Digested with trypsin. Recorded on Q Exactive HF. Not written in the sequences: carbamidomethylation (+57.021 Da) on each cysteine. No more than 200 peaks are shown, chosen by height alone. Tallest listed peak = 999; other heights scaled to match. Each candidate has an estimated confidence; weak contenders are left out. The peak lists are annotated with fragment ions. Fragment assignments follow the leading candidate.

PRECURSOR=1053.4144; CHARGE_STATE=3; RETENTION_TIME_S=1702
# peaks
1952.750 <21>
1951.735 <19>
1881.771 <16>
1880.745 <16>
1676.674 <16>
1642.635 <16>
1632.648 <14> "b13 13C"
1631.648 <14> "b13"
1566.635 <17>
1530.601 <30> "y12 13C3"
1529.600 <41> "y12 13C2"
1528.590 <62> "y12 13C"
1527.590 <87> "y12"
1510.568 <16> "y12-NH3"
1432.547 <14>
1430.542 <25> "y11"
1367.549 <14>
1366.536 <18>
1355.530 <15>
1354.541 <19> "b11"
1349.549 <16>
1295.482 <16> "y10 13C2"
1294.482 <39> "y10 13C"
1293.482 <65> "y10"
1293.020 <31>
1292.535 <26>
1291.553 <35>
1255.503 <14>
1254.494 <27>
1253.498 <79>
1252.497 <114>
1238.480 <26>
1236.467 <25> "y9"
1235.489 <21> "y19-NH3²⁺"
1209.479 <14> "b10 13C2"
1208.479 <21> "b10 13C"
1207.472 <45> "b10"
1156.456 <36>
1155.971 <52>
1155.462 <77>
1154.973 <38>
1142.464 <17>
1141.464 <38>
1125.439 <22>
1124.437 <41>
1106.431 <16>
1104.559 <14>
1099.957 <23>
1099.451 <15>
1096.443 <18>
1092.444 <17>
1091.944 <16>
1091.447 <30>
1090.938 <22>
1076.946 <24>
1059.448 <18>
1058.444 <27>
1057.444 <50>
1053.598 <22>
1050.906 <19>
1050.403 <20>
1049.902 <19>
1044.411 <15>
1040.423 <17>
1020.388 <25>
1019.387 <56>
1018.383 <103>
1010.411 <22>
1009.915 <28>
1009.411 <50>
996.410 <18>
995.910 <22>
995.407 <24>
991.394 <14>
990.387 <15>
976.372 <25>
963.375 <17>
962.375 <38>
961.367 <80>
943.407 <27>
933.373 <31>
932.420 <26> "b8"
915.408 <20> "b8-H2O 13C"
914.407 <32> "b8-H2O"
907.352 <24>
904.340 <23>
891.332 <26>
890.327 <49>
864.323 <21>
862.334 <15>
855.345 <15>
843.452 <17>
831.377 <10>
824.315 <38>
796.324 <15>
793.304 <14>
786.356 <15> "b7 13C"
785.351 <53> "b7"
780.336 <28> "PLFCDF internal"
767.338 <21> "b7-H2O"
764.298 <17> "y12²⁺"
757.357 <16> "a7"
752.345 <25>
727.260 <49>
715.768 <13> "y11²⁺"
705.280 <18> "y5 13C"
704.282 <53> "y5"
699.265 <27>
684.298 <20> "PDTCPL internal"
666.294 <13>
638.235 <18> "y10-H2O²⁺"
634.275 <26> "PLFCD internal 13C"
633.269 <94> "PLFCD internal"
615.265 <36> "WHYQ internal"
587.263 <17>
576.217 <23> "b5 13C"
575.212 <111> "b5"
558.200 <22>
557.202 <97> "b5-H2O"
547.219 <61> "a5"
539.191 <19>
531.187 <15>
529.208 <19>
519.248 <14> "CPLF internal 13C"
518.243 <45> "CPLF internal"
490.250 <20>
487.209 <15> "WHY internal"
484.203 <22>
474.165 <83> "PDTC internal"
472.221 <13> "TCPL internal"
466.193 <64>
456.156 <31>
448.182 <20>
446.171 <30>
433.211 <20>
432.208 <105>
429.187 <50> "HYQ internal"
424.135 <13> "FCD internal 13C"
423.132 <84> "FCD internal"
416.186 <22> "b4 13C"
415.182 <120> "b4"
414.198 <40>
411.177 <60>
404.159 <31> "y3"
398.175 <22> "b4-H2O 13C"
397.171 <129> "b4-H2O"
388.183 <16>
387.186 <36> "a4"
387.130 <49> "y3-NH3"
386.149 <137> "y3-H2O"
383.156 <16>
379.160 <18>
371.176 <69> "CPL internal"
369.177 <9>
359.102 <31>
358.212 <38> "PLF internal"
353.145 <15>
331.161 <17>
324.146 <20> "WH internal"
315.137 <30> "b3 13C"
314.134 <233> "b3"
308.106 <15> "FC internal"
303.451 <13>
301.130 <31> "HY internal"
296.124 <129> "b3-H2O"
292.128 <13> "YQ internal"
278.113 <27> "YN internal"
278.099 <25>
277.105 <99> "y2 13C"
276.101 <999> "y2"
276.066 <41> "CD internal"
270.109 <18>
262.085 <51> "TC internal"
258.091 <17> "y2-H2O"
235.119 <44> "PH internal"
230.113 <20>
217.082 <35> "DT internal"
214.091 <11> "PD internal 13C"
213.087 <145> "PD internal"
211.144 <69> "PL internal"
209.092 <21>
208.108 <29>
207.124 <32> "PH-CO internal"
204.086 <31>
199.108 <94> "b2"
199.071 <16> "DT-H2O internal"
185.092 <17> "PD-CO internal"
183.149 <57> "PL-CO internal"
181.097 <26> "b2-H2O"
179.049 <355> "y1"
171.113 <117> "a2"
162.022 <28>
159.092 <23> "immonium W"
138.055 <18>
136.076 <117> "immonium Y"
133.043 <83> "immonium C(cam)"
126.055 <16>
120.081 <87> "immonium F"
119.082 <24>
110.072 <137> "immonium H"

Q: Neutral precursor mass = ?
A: 3157.221 Da, calculated as (m/z − 1.00728) × 3.

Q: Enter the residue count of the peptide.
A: The peptide is 25 residues long.

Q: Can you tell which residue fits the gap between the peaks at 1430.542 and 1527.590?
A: The match is proline (P): gap 97.048, residue mass 97.053.

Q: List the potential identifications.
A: TPDTCPLFCDFYNPHGGCEWHYQPC (confidence 99%)

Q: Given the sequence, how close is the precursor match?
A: Referenced to the computed m/z of 1053.4157, the error is -1.2 ppm.

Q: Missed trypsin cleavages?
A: No missed cleavages.

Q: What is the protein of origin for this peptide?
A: Mucin-5B (MUC5B, Q9HC84), residues 1147 to 1171.

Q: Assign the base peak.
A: m/z 276.101 is identified as y2, representing the last 2 residues (PC), charge 1+.